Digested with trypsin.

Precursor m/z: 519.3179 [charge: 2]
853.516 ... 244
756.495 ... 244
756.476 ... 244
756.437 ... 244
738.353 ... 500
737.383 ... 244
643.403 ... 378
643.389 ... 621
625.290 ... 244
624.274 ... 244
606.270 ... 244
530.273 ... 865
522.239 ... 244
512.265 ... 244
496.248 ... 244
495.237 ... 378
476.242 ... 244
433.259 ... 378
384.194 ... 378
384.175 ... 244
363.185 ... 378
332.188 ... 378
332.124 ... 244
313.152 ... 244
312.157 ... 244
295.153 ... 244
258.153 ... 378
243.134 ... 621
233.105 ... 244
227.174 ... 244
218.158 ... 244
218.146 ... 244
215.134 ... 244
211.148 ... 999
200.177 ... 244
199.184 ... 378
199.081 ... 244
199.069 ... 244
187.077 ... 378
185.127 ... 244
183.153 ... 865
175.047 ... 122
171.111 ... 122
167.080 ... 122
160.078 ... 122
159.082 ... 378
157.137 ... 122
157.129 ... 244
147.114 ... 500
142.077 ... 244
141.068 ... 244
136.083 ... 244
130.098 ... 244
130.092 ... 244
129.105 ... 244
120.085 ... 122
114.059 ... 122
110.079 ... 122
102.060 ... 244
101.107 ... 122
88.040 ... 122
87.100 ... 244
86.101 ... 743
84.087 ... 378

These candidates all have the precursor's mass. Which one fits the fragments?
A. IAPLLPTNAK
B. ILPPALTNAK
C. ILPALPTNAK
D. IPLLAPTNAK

A, peptide IAPLLPTNAK. b and y ions matched: 8 for A, 4 for B, 6 for C and 5 for D.

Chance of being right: 0.99
Marked peaks: 530.273: y5 | 643.389: y6 | 147.114: y1 | 332.188: y3 | 129.105: y1-H2O | 185.127: b2 | 218.146: y2 | 512.265: y5-H2O | 756.476: y7 | 853.516: y8 | 101.107: K immonium | 157.137: a2